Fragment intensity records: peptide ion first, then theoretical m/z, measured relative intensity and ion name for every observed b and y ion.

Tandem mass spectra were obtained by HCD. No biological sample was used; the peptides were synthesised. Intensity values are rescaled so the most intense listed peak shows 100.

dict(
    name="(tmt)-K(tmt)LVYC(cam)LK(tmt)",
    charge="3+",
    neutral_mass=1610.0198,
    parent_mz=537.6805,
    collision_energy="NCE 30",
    mz_array=[400.294,812.454,350.760,481.826,561.841,649.390,376.276,489.360,294.218,618.383,911.522,1024.606,799.581,325.199,406.731,587.428,700.512,962.644,1235.759],
    intensity_array=[100,49,41,33,26,26,20,20,16,10,9,7,6,3,3,3,3,3,1],
    ann=["b3^2","y4","b2^2","b4^2","b5^2","y3","y1","y2","b1^2","b6^2","y5","y6","b3","y3^2","y4^2","b1","b2","b4","b6"]
)

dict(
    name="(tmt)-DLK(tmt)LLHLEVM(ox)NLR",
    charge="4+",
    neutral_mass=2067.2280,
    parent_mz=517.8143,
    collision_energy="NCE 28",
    mz_array=[521.357,474.302,393.594,589.887,431.288,464.815,648.350,777.392,445.742,507.325,549.281,556.337,890.476,175.119,402.246,594.351,324.679,345.197,408.273,646.429,710.950,575.353,288.203,632.046],
    intensity_array=[100,78,75,75,30,20,20,20,19,17,12,7,7,6,6,6,4,4,4,4,4,3,1,1],
    ann=["b5^2","b8^3","b6^3","b6^2","b7^3","b4^2","y5","y6","y7^2","b9^3","y4","b10^3","y7","y1","y3","b11^3","y5^2","b1","b3^2","b7^2","b8^2","y12^3","y2","b12^3"]
)

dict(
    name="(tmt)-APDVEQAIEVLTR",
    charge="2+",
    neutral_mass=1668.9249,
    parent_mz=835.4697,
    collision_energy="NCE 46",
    mz_array=[301.207,513.287,175.119,612.355,488.319,741.398,869.457,940.494,276.167,1157.652,389.251,929.541,801.483,617.362,730.446,1369.732,1058.584,1053.578,1182.620,398.260,1272.679],
    intensity_array=[100,98,93,45,44,41,23,23,20,18,16,11,10,9,7,7,5,4,4,3,3],
    ann=["b1","b3","y1","b4","y4","b5","b6","b7","y2","y10","y3","y8","y7","y5","y6","y12","y9","b8","b9","b2","y11"]
)

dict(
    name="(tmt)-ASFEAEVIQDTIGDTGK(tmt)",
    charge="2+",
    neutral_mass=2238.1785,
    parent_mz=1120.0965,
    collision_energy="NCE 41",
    mz_array=[864.430,664.350,534.345,735.387,301.207,388.239,706.393,963.498,433.297,535.308,376.276,920.525,649.372,819.477,1076.583,1035.552,1319.668,1163.611,1204.641,1276.695,688.385],
    intensity_array=[100,73,68,47,42,42,33,33,30,25,21,16,10,10,10,7,5,4,3,3,2],
    ann=["b6","b4","y3","b5","b1","b2","y5","b7","y2","b3","y1","y7","y4","y6","b8","y8","b10","y9","b9","y10","y11^2"]
)

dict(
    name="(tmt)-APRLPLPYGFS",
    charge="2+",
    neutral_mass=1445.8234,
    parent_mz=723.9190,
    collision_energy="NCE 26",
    mz_array=[671.398,1146.631,570.256,877.582,301.207,597.863,569.353,439.295,487.821,1194.720,667.445,1137.698,780.393,554.361,893.477,253.118,310.140],
    intensity_array=[100,52,41,41,35,29,25,16,12,10,9,8,6,4,4,3,3],
    ann=["b10^2","y10","y5","b6","b1","b9^2","b8^2","b6^2","b7^2","b9","b4","b8","y7","b3","y8","y2","y3"]
)

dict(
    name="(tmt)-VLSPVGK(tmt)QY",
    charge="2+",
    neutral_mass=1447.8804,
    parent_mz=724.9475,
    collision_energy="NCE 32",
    mz_array=[920.540,1120.656,1007.572,329.239,529.355,442.323,634.411,570.381,823.488,667.398,460.774,782.497,504.290],
    intensity_array=[100,81,77,66,55,51,33,21,8,7,6,5,2],
    ann=["y6","y8","y7","b1","b3","b2","b8^2","b7^2","y5","y3","y6^2","b6","y7^2"]
)

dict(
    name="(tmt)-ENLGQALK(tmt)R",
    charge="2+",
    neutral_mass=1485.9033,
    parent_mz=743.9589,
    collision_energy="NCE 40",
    mz_array=[175.119,359.213,473.256,771.420,842.457,901.578,586.340,1128.705,955.541,643.361,716.498,1014.662,532.377,656.903,564.856,451.293,645.461],
    intensity_array=[100,79,75,45,38,27,26,24,21,20,13,12,11,11,9,5,5],
    ann=["y1","b1","b2","b5","b6","y6","b3","y8","b7","b4","y4","y7","y2","b8^2","y8^2","y6^2","y3"]
)

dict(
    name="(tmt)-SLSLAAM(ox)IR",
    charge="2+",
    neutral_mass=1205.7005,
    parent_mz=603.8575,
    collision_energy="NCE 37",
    mz_array=[701.440,772.477,175.119,630.402,517.318,317.202,288.203,430.286,919.512,777.429,890.513],
    intensity_array=[100,100,85,70,50,45,25,25,15,5,5],
    ann=["b5","b6","y1","b4","b3","b1","y2","b2","b7","y7","y8"]
)